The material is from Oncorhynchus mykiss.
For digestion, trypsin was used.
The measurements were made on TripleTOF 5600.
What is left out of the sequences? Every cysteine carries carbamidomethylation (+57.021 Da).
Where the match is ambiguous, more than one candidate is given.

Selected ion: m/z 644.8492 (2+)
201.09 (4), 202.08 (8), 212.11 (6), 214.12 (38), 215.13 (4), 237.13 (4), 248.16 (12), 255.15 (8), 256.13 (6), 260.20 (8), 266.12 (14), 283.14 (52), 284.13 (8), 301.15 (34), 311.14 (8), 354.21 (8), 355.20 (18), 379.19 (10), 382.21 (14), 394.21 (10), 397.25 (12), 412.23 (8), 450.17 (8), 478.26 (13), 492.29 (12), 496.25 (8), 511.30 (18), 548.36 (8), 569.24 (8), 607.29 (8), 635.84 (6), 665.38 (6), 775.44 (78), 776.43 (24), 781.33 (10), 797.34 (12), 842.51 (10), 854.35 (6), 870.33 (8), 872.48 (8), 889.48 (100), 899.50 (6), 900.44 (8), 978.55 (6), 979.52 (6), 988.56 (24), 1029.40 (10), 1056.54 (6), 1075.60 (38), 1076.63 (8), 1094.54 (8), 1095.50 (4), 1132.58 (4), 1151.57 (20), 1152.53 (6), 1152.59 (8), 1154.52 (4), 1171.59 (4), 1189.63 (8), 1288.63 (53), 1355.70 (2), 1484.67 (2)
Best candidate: VNSVNPTVVMTK
Match confidence: 99%
Mods: none | Molecular formula: C55H97N15O18S | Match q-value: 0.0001
Fragment ions:
889.48 → y8
775.44 → y7
283.14 → b3-H2O
1075.60 → y10
214.12 → b2
301.15 → b3
988.56 → y9
382.21 → b4-H2O
478.26 → y4
397.25 → int PTVV
248.16 → y2
284.13 → b3-NH3
202.08 → int NS
1189.63 → y11
496.25 → b5-H2O
872.48 → y8-NH3
635.84 → precursor-H2O^2
212.11 → int NP
1171.59 → y11-H2O